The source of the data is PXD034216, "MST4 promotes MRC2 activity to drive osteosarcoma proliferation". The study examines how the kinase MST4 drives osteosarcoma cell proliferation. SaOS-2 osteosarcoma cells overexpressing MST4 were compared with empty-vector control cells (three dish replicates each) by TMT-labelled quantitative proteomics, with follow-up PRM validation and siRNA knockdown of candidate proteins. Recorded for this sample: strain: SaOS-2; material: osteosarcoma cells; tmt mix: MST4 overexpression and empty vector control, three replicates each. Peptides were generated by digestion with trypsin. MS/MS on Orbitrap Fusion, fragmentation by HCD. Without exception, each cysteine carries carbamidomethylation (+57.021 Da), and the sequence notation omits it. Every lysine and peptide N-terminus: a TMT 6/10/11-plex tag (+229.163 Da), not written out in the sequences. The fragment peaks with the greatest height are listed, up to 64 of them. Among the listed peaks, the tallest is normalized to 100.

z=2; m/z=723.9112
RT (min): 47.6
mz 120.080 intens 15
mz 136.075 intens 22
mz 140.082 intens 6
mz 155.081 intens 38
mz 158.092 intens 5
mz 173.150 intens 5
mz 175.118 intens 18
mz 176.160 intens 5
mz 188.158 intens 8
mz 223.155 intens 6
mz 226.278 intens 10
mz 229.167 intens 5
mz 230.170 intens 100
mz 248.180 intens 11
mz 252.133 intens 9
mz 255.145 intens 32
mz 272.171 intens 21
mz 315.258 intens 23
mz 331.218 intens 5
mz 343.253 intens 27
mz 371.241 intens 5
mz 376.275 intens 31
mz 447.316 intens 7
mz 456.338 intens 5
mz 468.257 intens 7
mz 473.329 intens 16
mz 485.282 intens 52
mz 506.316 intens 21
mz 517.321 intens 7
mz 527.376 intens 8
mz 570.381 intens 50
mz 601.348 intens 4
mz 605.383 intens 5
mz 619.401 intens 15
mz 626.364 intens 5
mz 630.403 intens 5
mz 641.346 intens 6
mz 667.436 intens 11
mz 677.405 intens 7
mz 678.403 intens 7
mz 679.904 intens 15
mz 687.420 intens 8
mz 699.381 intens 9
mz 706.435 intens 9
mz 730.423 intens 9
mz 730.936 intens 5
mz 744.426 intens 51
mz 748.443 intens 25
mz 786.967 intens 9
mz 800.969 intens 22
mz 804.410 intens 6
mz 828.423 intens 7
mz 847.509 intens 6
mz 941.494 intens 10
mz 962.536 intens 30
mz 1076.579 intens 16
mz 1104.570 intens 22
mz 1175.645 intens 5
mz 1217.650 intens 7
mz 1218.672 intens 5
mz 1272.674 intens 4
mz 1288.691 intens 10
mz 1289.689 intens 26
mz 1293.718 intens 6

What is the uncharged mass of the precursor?
1445.808 Da, obtained as 2 × (m/z − 1.00728).

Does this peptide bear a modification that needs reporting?
Negative.

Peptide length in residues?
The peptide is 10 residues long.

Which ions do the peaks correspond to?
m/z 175.118: y1
m/z 272.171: y2
m/z 371.241: y3
m/z 485.282: y4
m/z 699.381: y6
m/z 828.423: y7
m/z 941.494: y8
m/z 1104.570: y9
m/z 343.253: b1
m/z 506.316: b2
m/z 619.401: b3
m/z 748.443: b4
m/z 847.509: b5
m/z 962.536: b6
m/z 1076.579: b7
m/z 1175.645: b8
m/z 158.092: y1-NH3
m/z 255.145: y2-NH3
m/z 468.257: y4-NH3
m/z 315.258: a1
m/z 136.075: Imm-Y
m/z 230.170: whole tag

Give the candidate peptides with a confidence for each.
#1 IYLEVDNVPR - 0.99

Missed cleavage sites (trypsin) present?
Zero missed sites.

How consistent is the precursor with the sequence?
Error -0.2 ppm vs. calculated m/z 723.9113.

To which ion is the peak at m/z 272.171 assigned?
m/z 272.171 corresponds to y2, i.e. the last 2 residues (PR), charge 1+.